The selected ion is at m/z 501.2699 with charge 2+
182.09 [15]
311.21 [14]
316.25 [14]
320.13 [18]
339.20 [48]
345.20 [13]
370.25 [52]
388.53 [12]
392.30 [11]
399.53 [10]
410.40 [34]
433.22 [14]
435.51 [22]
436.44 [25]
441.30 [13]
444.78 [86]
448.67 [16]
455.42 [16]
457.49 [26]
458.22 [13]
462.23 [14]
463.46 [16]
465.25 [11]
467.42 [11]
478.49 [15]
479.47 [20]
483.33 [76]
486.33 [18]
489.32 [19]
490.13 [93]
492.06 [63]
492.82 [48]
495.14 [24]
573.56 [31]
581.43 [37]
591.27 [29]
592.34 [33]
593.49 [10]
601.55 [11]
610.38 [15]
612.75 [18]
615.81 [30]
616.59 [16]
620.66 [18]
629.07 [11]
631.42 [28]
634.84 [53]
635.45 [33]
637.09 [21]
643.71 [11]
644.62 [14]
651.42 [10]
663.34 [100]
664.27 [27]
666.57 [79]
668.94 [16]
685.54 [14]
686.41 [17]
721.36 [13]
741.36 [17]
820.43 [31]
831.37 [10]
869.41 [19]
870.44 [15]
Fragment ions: y1 at 182.09 | y6 at 663.34 | y8 at 831.37 | b4 at 339.20 | b7 at 592.34 | b8 at 721.36 | b9 at 820.43 | a4 at 311.21 | precursor-18^2+ at 492.06 | b7 isotope at 593.49 | y6 isotope at 664.27
Ranked matches:
1. GLPAPGVEVY: confident
Modified residues: none | Monoisotopic mass: 1000.5229 Da | Explained intensity: 22% | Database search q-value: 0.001 | Source protein: Phosphatidylcholine-sterol acyltransferase (LCAT, P04180) | Location: 327-336 | Termini: one end was not made by the enzyme | Order not fixed by the main ion series: G1-L2, P3-A4, P5-V7

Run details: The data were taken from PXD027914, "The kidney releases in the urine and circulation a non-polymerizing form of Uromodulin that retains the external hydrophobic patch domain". Sample species: Homo sapiens. The sample: method: Orbitrap Fusion Lumos, chymotrypsin digest, CID. The peptides come from proteins digested with chymotrypsin. The fragmentation method was CID. The fragment scans are low resolution (about ±0.5 m/z).